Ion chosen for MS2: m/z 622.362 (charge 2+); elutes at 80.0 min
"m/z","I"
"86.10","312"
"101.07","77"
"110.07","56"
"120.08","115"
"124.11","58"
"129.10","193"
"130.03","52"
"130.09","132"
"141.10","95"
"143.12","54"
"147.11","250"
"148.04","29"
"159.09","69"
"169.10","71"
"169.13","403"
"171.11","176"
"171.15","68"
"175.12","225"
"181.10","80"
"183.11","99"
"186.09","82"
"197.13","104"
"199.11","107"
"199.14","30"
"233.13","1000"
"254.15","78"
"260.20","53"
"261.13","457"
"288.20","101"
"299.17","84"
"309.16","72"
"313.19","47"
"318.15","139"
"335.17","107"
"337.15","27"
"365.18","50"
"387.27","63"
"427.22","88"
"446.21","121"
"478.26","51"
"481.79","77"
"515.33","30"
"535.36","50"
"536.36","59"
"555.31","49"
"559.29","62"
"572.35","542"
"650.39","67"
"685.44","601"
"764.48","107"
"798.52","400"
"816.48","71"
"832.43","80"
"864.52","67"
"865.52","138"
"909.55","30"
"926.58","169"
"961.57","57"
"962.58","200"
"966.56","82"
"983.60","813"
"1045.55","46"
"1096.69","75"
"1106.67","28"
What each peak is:
ion	m/z
y1+	175.12
y2+	288.20
y3+	387.27
y4+	515.33
y5+	572.35
y6+	685.44
y7+	798.52
y8+	926.58
y9+	983.60
y10+	1096.69
b2+	261.13
b3+	318.15
b4+	446.21
b5+	559.29
y8-NH3+	909.55
b2-CH4SO+	197.13
b3-CH4SO+	254.15
a2+	233.13
internal-LG-CO	143.12
internal-LG	171.11
internal-GQ	186.09
internal-LGQ	299.17
imm(L/I)	86.10
imm(Q)	101.07
Candidates, best first:
1. M[Oxidation]LGQLLGQVLR: 0.99
Modifications: oxidation on M1; Theoretical neutral mass: 1242.7118 Da; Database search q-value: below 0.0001; Neutral mass: 1242.709 Da

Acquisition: The sample was sourced from Microbacterium sp. Conditions of this sample: strain: HG3. The proteins underwent trypsin digestion. The mass spectrometer used for acquisition was Q Exactive HF.